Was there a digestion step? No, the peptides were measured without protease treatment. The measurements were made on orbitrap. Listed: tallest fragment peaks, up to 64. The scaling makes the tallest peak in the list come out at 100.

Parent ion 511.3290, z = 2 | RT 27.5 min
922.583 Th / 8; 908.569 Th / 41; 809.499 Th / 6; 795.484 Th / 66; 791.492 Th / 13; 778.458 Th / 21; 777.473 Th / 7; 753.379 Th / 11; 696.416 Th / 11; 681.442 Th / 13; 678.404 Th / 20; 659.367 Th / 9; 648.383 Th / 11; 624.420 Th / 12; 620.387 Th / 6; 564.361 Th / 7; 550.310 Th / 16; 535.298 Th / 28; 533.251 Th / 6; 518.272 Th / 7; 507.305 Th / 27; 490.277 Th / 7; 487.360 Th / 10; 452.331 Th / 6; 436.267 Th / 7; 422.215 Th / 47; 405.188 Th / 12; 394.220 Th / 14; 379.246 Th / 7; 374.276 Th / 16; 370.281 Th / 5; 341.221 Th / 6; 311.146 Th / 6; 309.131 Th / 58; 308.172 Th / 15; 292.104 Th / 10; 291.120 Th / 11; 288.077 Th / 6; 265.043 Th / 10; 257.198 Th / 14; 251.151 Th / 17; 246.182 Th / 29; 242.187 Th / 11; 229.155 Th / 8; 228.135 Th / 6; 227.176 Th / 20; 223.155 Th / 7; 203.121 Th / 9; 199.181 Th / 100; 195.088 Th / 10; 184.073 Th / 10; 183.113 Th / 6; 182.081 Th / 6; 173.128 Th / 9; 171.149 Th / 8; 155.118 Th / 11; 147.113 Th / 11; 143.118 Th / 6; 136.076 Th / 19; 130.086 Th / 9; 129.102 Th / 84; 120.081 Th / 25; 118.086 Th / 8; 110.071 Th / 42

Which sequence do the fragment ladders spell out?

The precursor sits at m/z 511.3290 with charge 2+, so the neutral mass is 1020.643 Da.

y ions in order from the C-terminus, measured from water plus a proton (19.018):
y1 118.086: +99.068 = V
y2 246.182: +128.096 = K
y3 374.276: +128.094 = K
y4 487.360: +113.084 = L/I
y5 624.420: +137.060 = H
y6 681.442: +57.022 = G
y7 795.484: +114.042 = N
y8 908.569: +113.085 = L/I
Going from the last y ion to the whole peptide (MH+): 113.08 = L/I

Reading the b ions from the N-terminus, with a proton (1.007) as the start:
b2 227.176: +226.169 = perhaps L/I + L/I
b3 341.221: +114.045 = N
b5 535.298: +194.077 = a gap that fits G + H (order open)
b6 648.383: +113.085 = L/I
Subtracting water and the last b ion from MH+: 355.26 = a gap, not read here

The sequence assigned to this spectrum is LLNGHLKKV, and its computed mass is 1020.644 Da. The ladders do not distinguish L from I.

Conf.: 99%
Ion assignments:
imm(H)	110.071
y_1	118.086
int. GH	195.088
a_2	199.181
int. HL-CO	223.155
b_2	227.176
int. LN	228.135
y_2-NH3	229.155
int. LK	242.187
y_2	246.182
int. HL	251.151
int. KK	257.198
int. GHL	308.172
int. NGH	309.131
b_3	341.221
int. LKK	370.281
y_3	374.276
int. HLK	379.246
int. LNGH	422.215
int. GHLK	436.267
y_4	487.360
a_5	507.305
b_5-NH3	518.272
b_5	535.298
a_6	620.387
y_5	624.420
b_6	648.383
y_6	681.442
y_7-NH3	778.458
y_7	795.484
y_8	908.569